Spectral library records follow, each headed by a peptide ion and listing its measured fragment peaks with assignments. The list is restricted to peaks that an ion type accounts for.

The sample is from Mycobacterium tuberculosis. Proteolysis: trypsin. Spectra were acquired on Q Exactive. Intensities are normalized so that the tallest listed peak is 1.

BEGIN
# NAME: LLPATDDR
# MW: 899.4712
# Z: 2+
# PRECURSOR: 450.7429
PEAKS
175.120;1.000 "y1",
199.180;0.862 "a2",
290.149;0.573 "y2",
506.222;0.393 "y4",
577.261;0.796 "y5",
674.302;0.865 "y6"
END
Match confidence: confident, 99%